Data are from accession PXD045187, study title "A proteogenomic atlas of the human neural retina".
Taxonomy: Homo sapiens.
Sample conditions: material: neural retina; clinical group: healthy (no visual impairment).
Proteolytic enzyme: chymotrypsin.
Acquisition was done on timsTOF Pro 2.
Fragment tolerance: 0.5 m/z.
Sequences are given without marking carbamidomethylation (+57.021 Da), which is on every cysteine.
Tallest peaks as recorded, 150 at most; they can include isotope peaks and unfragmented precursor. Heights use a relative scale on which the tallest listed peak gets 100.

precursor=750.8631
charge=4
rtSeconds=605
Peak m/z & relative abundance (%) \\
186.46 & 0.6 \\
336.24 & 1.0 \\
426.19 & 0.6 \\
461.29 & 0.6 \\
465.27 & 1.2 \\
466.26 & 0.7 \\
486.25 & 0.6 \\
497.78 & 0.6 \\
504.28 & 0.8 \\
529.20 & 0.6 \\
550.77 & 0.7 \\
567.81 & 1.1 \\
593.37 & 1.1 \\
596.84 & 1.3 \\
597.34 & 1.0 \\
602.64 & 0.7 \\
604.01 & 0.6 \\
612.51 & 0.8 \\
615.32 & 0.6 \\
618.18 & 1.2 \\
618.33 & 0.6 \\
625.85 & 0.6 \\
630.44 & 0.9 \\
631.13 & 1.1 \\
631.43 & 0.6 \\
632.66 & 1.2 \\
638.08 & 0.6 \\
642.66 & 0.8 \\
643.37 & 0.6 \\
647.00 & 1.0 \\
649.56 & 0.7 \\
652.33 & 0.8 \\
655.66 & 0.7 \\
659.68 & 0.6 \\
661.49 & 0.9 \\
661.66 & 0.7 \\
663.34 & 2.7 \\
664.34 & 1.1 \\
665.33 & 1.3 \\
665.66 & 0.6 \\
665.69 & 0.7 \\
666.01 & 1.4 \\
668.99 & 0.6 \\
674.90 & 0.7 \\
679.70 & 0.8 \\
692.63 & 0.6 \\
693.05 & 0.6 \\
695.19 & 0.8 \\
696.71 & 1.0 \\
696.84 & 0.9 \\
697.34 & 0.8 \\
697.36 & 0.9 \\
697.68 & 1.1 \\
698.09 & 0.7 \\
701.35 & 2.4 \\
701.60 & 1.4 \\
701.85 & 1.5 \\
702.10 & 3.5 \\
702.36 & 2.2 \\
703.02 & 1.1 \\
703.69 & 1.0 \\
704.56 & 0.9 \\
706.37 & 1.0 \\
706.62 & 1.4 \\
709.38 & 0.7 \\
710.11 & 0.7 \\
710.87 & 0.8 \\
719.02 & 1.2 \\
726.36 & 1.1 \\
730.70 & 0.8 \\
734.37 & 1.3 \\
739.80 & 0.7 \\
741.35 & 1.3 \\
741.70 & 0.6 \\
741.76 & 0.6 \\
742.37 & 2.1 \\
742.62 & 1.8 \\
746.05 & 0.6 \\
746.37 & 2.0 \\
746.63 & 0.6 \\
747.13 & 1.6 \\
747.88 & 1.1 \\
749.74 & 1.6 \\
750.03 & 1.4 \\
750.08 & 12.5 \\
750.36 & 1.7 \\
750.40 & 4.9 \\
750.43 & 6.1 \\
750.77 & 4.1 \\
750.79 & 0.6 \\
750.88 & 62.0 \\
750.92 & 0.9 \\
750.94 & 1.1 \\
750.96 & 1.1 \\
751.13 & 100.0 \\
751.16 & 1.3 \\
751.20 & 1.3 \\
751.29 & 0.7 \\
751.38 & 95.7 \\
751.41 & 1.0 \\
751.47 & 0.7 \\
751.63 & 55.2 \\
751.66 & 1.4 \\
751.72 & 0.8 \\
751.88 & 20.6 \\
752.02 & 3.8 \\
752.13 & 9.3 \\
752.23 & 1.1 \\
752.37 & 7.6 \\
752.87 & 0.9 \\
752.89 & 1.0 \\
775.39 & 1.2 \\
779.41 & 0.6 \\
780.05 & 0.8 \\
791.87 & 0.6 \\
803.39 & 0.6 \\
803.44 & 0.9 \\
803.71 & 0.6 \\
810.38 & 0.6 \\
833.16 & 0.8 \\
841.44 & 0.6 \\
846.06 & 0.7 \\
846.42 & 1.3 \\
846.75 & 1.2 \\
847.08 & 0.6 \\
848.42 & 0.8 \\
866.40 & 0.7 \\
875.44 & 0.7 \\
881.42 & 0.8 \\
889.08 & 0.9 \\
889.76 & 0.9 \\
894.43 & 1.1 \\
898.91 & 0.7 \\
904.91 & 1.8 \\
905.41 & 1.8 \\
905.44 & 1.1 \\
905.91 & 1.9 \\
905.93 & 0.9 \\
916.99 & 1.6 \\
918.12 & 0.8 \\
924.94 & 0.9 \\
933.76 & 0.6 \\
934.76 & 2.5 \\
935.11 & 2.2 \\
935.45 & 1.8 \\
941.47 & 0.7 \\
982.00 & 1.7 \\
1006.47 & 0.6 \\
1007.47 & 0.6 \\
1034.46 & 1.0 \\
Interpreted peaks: 663.34 = y6+; 734.37 = y7+; 848.42 = y8+; 905.41 = y9+; 1006.47 = y10+; 726.36 = y14++; 904.91 = y18++; 336.24 = b3+; 465.27 = b4+; 593.37 = b5+; 779.41 = b7+; 894.43 = b8+; 1007.47 = b9+; 710.87 = b14++; 775.39 = b15++; 664.34 = y6+ iso1
Candidate: VVHEKADDLGKGGNEESTKTGNAGSRLAC (99%)
Mods: only the fixed ones
Calculated mass: 2999.4367 Da
Precursor mass error: -4.5 ppm
Matched intensity: 4%
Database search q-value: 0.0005
Measured neutral mass: 2999.423 Da
Cleavage: one end was not made by the enzyme
Order taken from the database: V1-H3, A6-D7, G10-K11, G12-N14, E16-K19, G24-C29